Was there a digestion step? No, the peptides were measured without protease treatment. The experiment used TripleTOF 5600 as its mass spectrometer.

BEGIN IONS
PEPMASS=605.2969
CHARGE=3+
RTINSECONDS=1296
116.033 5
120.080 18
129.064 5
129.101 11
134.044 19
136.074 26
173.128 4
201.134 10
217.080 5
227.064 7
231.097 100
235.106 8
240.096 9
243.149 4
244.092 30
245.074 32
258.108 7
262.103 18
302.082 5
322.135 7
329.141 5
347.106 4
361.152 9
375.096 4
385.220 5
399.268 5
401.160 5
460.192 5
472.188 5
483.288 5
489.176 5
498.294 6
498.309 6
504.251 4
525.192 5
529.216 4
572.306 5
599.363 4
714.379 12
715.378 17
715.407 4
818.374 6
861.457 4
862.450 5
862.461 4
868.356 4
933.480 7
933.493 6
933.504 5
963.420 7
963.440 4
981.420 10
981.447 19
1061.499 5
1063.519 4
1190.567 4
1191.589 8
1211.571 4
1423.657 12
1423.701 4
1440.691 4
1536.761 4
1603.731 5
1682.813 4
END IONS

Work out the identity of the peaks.
134.044 y1, 262.103 y2, 385.220 b4, 498.309 b5, 599.363 b6, 714.379 b7, 861.457 b8, 1061.499 b10, 116.033 y1-H2O, 244.092 y2-H2O, 245.074 y2-NH3, 329.141 internal-AEQ, 120.080 immonium F, 136.074 immonium Y, 862.461 b8 iso1

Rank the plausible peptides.
AAKNLTDFAEQYSIQD
Assignment confidence: very strong
Could also be: n/a

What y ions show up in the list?
y1 and y2.

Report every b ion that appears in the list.
b4, b5, b6, b7, b8 and b10.

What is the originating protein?
Apolipoprotein B-100 (APOB, P04114), residues 2557 to 2572.

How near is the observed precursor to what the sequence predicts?
Calculation gives m/z 605.2916, hence an error of +8.7 ppm.